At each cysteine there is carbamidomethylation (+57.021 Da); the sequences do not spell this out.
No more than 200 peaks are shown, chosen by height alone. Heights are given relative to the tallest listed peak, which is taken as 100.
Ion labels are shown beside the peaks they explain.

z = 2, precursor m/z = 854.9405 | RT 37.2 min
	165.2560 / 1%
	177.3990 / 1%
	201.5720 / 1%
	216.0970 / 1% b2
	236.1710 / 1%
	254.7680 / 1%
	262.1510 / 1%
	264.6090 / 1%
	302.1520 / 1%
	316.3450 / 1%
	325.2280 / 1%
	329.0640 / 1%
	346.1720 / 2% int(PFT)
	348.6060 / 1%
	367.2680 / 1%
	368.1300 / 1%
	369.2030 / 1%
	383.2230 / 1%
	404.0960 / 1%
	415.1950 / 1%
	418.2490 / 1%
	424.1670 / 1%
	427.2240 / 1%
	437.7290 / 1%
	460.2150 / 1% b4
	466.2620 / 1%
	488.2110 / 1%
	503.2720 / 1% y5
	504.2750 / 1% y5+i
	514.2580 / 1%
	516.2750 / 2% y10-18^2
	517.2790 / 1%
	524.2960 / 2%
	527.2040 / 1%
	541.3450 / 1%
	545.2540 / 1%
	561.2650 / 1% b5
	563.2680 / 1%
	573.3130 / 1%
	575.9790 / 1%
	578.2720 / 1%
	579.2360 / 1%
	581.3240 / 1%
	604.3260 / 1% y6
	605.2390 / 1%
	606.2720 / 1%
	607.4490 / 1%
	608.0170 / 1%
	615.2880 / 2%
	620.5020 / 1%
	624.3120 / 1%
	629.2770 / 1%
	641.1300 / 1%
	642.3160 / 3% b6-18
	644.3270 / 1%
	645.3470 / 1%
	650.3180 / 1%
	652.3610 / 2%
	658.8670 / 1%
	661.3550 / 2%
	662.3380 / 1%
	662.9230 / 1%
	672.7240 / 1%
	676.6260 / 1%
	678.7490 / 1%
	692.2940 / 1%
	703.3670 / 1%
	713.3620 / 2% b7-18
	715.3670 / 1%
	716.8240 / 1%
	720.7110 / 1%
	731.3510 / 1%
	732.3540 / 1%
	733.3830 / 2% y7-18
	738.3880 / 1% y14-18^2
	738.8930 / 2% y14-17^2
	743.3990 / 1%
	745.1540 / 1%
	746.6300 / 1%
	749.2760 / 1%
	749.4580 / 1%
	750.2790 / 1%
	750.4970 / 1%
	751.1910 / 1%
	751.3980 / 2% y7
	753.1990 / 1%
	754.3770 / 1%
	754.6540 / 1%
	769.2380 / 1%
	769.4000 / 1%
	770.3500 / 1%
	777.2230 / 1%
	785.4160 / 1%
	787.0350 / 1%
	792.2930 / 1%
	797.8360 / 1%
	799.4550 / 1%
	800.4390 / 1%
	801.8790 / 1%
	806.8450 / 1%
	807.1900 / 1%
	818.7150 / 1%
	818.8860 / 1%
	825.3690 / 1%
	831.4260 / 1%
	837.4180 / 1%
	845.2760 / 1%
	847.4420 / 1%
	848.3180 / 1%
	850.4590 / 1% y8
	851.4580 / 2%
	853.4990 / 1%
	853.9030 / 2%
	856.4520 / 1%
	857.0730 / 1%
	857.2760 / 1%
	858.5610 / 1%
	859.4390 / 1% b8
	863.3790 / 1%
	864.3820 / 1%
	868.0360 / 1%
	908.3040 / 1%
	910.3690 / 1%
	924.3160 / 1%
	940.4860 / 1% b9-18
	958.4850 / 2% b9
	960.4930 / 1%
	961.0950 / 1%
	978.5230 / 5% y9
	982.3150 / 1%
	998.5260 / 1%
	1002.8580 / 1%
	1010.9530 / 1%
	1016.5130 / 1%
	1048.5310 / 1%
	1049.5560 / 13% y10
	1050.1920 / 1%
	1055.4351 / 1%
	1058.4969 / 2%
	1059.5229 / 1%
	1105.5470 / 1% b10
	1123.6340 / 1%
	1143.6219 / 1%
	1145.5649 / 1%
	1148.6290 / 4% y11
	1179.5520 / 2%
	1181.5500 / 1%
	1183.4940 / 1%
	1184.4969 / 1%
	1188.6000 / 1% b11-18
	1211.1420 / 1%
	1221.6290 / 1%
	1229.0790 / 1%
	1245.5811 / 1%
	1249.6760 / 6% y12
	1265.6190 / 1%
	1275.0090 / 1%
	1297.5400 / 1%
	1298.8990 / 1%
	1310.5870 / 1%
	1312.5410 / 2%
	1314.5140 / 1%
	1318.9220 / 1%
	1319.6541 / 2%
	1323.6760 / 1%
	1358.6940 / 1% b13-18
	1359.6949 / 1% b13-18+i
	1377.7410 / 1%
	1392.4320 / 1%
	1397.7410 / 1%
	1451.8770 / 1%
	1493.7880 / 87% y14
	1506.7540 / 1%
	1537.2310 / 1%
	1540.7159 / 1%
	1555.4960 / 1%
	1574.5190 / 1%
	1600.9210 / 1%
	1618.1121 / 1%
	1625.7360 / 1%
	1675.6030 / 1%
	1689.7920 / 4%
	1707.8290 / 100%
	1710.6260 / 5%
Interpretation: SQPFTVAQVFTGIEGK, probability 90%
Mods: none
Chemical formula: C78H121N19O24
Calculated monoisotopic mass: 1707.8832 Da
Error: -9.8 ppm
Bond coverage: 9 of 15
Organism: Periconia digitata
Measured neutral mass: 1707.866 Da
Specificity: one end was not made by the enzyme
Order not fixed by the main ion series: S1-Q2, P3-F4, G12-K16

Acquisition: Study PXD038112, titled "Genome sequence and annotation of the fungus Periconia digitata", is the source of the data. Sample origin: Periconia digitata. Proteomic data were generated to support genome annotation of the fungus Periconia digitata, grown in several liquid media. Mycelium proteins were extracted sequentially with different buffers and analysed by LC-MS/MS. The peptides come from proteins digested with trypsin. For these measurements the instrument was timsTOF Pro.